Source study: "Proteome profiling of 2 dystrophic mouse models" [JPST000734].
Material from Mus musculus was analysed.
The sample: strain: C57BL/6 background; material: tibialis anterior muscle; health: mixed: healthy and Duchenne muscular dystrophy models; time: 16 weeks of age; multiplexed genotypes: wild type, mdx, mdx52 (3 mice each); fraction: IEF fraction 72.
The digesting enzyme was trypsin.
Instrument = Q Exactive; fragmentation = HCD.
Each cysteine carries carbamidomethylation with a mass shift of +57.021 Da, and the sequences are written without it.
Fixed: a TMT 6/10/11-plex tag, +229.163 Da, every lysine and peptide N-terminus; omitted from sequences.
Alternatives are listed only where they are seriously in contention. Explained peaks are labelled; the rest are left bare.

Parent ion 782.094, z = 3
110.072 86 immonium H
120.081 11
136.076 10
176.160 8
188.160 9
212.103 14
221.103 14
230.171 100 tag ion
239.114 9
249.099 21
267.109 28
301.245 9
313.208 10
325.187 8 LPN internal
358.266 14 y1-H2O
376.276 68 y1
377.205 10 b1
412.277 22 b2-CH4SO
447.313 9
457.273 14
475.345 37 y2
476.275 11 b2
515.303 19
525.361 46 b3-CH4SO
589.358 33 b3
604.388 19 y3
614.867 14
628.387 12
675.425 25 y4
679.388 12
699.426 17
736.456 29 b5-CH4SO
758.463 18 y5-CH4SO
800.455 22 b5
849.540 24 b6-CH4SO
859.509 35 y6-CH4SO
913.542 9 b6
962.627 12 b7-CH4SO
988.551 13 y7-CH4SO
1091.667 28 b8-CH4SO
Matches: {"M(ox)VLPNLLEHETM(ox)AEVK": "confident"}
Molecular formula: C97[13C]8H176N22[15N]2O31S2
Monoisotopic mass: 2343.2584 Da
Backbone bonds with an ion: 9 of 15
Protein match: Secreted frizzled-related protein 1 (Sfrp1, Q8C4U3)
Organism: Mus musculus
Precursor neutral mass: 2343.260 Da
Residues the ladder does not order: P4-N5, L7-M12